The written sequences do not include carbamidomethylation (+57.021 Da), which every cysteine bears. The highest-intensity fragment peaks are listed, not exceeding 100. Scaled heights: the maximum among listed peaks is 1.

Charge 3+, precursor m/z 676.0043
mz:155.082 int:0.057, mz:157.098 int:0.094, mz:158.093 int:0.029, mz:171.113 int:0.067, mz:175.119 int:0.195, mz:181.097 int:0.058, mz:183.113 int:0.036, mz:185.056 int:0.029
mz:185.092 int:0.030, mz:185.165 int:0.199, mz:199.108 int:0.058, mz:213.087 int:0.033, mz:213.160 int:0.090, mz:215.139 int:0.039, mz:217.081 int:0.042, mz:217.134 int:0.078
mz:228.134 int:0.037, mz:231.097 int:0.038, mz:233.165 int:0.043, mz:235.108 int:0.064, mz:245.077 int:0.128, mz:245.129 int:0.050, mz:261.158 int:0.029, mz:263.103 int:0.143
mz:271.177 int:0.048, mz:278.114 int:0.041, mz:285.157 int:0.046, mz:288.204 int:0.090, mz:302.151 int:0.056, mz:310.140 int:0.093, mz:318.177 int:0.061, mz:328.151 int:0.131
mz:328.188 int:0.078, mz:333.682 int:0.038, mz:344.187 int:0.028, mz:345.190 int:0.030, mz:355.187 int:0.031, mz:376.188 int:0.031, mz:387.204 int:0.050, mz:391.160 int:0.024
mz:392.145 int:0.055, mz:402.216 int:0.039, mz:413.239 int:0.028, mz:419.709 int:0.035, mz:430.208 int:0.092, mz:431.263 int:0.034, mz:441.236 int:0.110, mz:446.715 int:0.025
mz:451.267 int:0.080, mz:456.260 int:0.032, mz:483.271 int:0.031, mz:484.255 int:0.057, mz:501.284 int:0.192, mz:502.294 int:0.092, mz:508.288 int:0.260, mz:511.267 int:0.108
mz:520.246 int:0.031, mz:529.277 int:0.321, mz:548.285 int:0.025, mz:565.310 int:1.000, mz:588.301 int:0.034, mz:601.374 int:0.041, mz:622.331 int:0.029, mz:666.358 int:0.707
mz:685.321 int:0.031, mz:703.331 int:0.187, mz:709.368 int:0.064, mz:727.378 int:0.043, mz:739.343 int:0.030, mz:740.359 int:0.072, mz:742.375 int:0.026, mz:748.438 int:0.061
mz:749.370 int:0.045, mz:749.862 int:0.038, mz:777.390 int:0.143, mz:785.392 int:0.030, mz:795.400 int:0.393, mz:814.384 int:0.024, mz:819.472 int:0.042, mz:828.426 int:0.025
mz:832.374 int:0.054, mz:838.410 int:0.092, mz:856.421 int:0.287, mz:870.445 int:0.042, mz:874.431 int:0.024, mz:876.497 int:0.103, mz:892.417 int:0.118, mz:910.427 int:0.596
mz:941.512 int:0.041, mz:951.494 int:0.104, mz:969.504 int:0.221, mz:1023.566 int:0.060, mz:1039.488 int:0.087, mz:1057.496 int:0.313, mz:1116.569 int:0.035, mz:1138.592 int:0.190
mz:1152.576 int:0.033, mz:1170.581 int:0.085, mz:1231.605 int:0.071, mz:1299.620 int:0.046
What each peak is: y1 = 175.12, y2 = 288.20, y3 = 451.27, y4 = 508.29, y5 = 565.31, y6 = 666.36, y6(2+) = 333.68, y7 = 795.40, y8 = 910.43, y9 = 1057.50, y10 = 1170.58, y11 = 1299.62, y13(2+) = 749.37, b2 = 157.10, b3 = 228.13, b4 = 285.16, b6 = 529.28, b8 = 727.38, b9 = 856.42, b10 = 969.50, b11 = 1116.57, b12 = 1231.61, y1-NH3 = 158.09, y2-NH3 = 271.18, y5-NH3 = 548.29, y7-H2O = 777.39, y8-H2O = 892.42, y8-H2O(2+) = 446.72, y9-H2O = 1039.49, y9-H2O(2+) = 520.25, y10-H2O = 1152.58, y13-H2O(2+) = 740.36, y14-NH3(2+) = 814.38, b6-H2O = 511.27, b8-H2O = 709.37, b9-H2O = 838.41, b10-H2O = 951.49, a6 = 501.28, a9 = 828.43, a10 = 941.51, int(GP) = 155.08, int(PT-CO) = 171.11, int(PT-H2O) = 181.10, int(PT) = 199.11, int(TE-H2O) = 213.09, int(DE-CO) = 217.08, int(PF-CO) = 217.13, int(TE) = 231.10, int(LF-CO) = 233.17, int(FD-CO) = 235.11, int(DE) = 245.08, int(PF) = 245.13, int(LF) = 261.16, int(FD) = 263.10, int(GGY) = 278.11, int(GPF) = 302.15, int(PTE-H2O) = 310.14, int(PTE) = 328.15, int(TEL) = 344.19, int(LFD) = 376.19, int(FDE) = 392.15, int(PTEL) = 441.24, int(PTELF) = 588.30, int(PTELFD) = 703.33, a6 iso1 = 502.29, y13(2+) iso1 = 749.86
Candidate: VGAGPFPTELFDETGGYLR [high, 99%]
Monoisotopic mass: 2024.9844 Da; Precursor error: +3.3 ppm; Cleavages seen: 15 of 18; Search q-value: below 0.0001; From protein: Adenylosuccinate synthetase 2 (purA2, Q7MAX9); Protein positions: 274-292; Protein's organism: Photorhabdus laumondii; Neutral mass: 2024.991 Da

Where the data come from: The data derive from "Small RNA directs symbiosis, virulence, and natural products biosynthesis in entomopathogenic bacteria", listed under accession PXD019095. Organism: Photorhabdus laumondii. The protein sample was treated with trypsin for digestion. The measurements were made on Q Exactive.